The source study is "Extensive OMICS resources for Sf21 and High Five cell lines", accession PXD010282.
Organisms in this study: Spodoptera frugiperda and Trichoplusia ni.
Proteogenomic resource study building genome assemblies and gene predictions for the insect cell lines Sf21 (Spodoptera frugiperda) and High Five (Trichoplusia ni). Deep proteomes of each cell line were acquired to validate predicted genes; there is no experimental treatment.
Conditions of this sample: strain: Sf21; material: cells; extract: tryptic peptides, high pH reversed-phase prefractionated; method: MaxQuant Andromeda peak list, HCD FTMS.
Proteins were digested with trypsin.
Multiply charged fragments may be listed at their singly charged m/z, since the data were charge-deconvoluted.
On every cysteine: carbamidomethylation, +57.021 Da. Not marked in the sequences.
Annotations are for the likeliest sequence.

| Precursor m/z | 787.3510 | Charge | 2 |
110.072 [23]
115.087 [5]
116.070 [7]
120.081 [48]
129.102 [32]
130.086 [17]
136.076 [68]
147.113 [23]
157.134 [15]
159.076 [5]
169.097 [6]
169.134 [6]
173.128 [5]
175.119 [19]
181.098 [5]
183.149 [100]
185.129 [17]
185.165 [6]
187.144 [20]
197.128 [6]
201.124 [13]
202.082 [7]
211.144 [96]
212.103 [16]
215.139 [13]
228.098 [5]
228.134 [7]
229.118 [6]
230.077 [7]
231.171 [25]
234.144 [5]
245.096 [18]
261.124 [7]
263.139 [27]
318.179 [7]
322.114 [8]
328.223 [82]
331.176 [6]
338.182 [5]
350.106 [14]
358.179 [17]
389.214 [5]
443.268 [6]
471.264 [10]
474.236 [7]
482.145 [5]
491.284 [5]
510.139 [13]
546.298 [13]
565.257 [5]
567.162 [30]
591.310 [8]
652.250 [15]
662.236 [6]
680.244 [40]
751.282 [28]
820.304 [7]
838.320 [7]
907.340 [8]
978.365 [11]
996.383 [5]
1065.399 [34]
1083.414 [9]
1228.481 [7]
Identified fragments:
231.171 → y2
328.223 → y3
491.284 → y4
350.106 → b3
510.139 → b4
567.162 → b5
680.244 → b6
751.282 → b7
838.320 → b8
996.383 → b10
1083.414 → b11
662.236 → b6-H2O
820.304 → b8-H2O
907.340 → b9-H2O
978.365 → b10-H2O
1065.399 → b11-H2O
322.114 → a3
482.145 → a4
652.250 → a6
110.072 → Imm-H
136.076 → Imm-Y
Putative peptide: DN(-17.03)HCGIASSASYPLV [65%]